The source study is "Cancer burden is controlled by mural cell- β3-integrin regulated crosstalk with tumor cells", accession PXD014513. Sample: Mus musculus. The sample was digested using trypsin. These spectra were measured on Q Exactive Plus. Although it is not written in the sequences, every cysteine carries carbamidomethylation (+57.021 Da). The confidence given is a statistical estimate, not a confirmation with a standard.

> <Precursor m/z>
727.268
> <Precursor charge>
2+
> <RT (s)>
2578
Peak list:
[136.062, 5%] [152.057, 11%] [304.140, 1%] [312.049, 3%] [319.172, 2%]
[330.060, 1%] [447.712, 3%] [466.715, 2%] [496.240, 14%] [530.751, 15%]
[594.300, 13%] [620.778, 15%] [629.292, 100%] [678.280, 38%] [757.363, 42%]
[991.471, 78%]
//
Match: S[Phospho]QS[Phospho]PHYFQSGR, 99%
Monoisotopic mass: 1452.5225 Da
Matched intensity: 60%
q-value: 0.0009
Protein match: G patch domain-containing protein 8 (Gpatch8, A2A6A1)
Neutral mass: 1452.521 Da
Order not fixed by the main ion series: S1-S3, F7-Q8, S9-R11
Peak labels: y3 319.172, y7 2+ 447.712, y8 2+ 496.240, y9-H3PO4 2+ 530.751, y5 594.300, prec-H3PO4 2+ 678.280, y6 757.363, y8 991.471